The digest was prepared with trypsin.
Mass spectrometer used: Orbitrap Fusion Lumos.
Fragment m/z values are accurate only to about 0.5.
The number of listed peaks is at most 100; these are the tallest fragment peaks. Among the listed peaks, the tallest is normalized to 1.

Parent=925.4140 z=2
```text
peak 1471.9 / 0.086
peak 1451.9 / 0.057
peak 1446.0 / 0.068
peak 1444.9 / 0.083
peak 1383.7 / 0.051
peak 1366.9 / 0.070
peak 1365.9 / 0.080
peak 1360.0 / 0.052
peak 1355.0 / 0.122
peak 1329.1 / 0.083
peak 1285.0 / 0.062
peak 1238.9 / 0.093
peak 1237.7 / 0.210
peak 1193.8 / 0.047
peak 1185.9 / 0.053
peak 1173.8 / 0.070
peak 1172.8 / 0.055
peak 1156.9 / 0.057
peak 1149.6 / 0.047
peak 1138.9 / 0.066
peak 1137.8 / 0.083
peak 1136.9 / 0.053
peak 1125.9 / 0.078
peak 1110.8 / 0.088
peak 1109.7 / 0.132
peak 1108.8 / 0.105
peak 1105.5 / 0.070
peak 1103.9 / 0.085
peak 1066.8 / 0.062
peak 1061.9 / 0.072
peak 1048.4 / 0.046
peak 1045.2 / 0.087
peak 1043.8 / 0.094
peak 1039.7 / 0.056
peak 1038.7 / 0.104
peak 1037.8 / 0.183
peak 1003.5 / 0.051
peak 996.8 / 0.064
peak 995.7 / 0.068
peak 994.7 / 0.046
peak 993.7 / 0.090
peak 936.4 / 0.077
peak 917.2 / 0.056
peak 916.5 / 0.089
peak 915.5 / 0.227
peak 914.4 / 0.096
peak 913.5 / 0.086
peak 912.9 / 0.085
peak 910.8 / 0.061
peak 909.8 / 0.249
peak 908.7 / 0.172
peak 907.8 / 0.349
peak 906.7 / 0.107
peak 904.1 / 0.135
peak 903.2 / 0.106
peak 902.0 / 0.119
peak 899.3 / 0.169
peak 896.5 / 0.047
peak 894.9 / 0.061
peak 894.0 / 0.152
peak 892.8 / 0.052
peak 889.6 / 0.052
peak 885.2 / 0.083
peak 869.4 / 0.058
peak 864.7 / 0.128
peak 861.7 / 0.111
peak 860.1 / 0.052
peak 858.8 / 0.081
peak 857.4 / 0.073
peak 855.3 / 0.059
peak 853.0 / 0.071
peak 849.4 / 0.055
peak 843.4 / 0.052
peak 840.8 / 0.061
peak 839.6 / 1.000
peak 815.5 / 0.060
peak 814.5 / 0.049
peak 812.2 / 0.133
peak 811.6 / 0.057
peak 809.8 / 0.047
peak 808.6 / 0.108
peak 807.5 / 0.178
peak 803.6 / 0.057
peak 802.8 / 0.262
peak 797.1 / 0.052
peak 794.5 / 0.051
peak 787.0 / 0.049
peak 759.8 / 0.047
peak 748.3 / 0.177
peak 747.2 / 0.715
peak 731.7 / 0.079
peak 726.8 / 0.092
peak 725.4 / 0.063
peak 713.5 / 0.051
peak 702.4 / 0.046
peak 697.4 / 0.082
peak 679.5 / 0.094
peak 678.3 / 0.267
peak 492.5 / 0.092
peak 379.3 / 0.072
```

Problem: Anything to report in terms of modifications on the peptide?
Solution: None.

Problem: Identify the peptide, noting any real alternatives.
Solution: VEQQQEDGEEGELGFR
How sure: 99%

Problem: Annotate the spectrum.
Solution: [(379.3, "y3"), (492.5, "y4"), (678.3, "y6"), (679.5, "y6 isotope"), (725.4, "b6-NH3"), (747.2, "y13^2+"), (807.5, "y7"), (808.6, "y7 isotope"), (811.6, "y14^2+"), (839.6, "b7-H2O"), (840.8, "b7-H2O isotope"), (857.4, "b7"), (896.5, "b8-H2O"), (914.4, "b8"), (936.4, "y8"), (993.7, "y9"), (994.7, "y9 isotope"), (1108.8, "y10"), (1172.8, "b10"), (1237.7, "y11"), (1238.9, "y11 isotope"), (1365.9, "y12"), (1366.9, "y12 isotope"), (1471.9, "b13")]

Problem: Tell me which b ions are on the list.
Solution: b7, b8, b10 and b13.

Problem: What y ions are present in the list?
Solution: y3, y4, y6, y7, y8, y9, y10, y11, y12, y13 and y14.

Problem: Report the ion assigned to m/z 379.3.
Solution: The identity of the m/z 379.3 peak is y3: the last 3 residues (GFR), charge 1+.